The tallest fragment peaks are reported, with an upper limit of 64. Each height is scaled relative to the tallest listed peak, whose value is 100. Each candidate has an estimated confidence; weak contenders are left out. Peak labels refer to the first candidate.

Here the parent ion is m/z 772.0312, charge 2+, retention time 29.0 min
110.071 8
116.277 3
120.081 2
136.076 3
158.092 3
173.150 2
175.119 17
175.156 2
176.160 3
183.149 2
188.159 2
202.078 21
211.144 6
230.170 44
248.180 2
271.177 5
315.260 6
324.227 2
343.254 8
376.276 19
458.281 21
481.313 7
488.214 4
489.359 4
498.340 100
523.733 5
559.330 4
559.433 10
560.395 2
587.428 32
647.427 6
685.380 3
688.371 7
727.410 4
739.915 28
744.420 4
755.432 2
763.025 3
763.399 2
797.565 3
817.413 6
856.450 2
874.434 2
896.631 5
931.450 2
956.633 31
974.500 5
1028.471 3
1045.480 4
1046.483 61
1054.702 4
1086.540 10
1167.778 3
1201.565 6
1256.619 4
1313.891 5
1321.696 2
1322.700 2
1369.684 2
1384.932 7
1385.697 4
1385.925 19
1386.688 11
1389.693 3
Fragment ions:
230.170 tag ion
376.276 y1
489.359 y2
559.433 a1
560.395 y3
587.428 b1
647.427 y4
763.025 precursor-H2O++
797.565 b3
896.631 b4
956.633 y7
1054.702 b6
1167.778 b7
Potential peptides:
1) [+229.1629]-K[+229.1629]PLVSAIK[+229.1629] (0.98)
Elemental formula: C64[13C]12H134N13[15N]3O16 | Share of listed intensity explained: 27% | Observed mass: 1542.048 Da | Residues whose order the peaks leave open: P2-L3

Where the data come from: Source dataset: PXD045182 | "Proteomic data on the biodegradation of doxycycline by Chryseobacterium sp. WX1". The sample derives from Chryseobacterium sp. P567. Experimental condition: strain: WX1; material: cells; time: 24 h; medium: doxycycline degradation medium. Digest: trypsin. Acquisition details: instrument Orbitrap Exploris 480, fragmentation HCD.